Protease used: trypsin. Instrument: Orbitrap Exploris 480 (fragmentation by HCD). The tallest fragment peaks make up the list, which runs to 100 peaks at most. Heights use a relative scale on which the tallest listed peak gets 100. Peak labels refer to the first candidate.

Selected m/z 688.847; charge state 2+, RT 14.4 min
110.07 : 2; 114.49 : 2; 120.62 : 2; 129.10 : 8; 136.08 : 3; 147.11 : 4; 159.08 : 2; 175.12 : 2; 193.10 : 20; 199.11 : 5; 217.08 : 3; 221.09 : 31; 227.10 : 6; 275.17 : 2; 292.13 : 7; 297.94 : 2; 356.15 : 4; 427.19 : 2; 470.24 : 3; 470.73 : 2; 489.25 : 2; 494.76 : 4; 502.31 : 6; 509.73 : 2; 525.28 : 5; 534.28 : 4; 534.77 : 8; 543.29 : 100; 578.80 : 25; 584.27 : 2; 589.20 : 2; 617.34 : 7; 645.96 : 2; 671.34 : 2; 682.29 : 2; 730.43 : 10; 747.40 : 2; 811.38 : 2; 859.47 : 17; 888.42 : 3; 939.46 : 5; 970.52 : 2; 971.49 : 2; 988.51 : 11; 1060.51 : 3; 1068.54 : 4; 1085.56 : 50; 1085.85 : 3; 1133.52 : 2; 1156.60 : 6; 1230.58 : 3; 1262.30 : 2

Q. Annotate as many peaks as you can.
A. 147.11 -> y1+ +K, 275.17 -> y2+ +Q, 502.31 -> y4+ +RA, 617.34 -> y5+ +D, 730.43 -> y6+ +I, 859.47 -> y7+ +E, 988.51 -> y8+ +E, 494.76 -> y8++, 1085.56 -> y9+ +P, 543.29 -> y9++, 1156.60 -> y10+ +A, 578.80 -> y10++, 221.09 -> b2+ +GY, 292.13 -> b3+ +A, 1230.58 -> b11+, 129.10 -> y1-H2O+, 971.49 -> y8-NH3+, 1068.54 -> y9-NH3+, 534.28 -> y9-H2O++, 534.77 -> y9-NH3++, 193.10 -> a2+, 199.11 -> internal PE-CO, 227.10 -> internal PE, 356.15 -> internal PEE, 136.08 -> immonium Y

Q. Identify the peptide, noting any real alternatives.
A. {"GYAPEEIDRAQK": 0.99}

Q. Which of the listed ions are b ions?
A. b2, b3 and b11.

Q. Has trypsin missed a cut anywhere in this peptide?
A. 1 missed: after R9.